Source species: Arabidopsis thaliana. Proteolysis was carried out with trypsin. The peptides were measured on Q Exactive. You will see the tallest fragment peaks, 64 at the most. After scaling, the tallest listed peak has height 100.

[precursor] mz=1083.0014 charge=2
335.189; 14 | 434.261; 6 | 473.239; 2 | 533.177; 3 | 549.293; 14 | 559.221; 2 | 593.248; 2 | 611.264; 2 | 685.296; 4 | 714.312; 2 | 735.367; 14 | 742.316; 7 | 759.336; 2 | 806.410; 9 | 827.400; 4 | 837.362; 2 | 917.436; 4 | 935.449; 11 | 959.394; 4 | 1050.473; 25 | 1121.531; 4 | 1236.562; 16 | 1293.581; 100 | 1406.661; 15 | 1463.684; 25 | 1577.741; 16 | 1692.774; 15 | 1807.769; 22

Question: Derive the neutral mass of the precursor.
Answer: By the relation M = (m/z − 1.00728) × 2, M is 2163.988 Da.

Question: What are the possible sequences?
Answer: LLMDDNGLGWDEAWDVTSK [99%]

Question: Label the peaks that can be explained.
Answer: y3 = 335.19 | y4 = 434.26 | y5 = 549.29 | y6 = 735.37 | y7 = 806.41 | y8 = 935.45 | y9 = 1050.47 | y10 = 1236.56 | y11 = 1293.58 | y12 = 1406.66 | y13 = 1463.68 | y14 = 1577.74 | y15 = 1692.77 | y16 = 1807.77 | b4 = 473.24 | b7 = 759.34 | y8-H2O = 917.44 | b6-NH3 = 685.30 | b7-NH3 = 742.32

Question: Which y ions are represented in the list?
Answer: y3, y4, y5, y6, y7, y8, y9, y10, y11, y12, y13, y14, y15 and y16.

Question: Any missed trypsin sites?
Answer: None were missed.